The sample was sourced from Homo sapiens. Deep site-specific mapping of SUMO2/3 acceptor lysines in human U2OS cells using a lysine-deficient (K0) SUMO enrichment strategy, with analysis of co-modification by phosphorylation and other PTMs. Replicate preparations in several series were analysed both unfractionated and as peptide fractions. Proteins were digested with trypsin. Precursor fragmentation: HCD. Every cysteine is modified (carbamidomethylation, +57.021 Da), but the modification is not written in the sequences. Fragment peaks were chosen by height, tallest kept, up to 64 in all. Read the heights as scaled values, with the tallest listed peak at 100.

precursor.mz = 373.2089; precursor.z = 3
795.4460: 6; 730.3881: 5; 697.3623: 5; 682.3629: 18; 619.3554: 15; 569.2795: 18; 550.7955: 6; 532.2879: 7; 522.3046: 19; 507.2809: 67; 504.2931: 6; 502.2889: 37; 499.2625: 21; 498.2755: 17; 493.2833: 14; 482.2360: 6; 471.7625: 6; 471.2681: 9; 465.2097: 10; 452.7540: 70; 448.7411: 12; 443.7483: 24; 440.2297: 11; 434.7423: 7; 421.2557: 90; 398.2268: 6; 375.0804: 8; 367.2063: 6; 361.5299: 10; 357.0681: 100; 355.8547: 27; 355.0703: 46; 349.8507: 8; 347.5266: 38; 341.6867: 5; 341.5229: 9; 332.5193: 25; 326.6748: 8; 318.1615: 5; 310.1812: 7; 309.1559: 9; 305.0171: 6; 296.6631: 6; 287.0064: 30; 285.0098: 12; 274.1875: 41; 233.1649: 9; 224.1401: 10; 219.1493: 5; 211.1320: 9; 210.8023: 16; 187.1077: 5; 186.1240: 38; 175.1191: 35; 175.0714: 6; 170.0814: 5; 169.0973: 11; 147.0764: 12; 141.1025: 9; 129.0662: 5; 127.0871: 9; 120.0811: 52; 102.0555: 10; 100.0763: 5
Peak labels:
175.1191,y1+
274.1875,y2+
421.2557,y3+
211.1320,y3++
522.3046,y4+
619.3554,y5+
310.1812,y5++
452.7540,y7++
502.2889,y8++
499.2625,b4+
697.3623,b6+
504.2931,y4-H2O+
730.3881,y6-H2O+
443.7483,y7-H2O++
493.2833,y8-H2O++
482.2360,b4-NH3+
186.1240,a2+
471.2681,a4+
367.2063,prec-H2O+++
102.0555,imm E
120.0811,imm F
Candidate: NVREPTFVR - 99%
Mods: none | Mass error: +0.8 ppm | Matched intensity: 44% | Bond coverage: 7 of 8 | Measured neutral mass: 1116.605 Da | Order taken from the database: R3-E4